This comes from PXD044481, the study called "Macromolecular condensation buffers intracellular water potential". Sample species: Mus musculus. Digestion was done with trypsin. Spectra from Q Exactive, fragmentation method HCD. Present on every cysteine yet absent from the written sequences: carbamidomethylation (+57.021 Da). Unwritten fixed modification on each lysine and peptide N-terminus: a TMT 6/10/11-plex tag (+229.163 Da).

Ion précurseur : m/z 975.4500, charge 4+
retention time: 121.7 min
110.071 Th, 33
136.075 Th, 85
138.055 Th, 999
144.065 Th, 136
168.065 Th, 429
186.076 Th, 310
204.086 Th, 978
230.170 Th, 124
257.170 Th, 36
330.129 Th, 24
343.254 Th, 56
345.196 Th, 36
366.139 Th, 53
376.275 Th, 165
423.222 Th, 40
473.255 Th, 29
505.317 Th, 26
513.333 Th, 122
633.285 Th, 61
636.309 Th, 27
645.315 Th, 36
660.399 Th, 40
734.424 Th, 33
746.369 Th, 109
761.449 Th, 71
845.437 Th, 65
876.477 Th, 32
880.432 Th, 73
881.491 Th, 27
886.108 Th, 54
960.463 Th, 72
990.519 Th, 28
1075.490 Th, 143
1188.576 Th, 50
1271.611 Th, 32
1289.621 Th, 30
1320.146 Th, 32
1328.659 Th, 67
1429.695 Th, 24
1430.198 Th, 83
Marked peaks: none
Candidate: no peptide assigned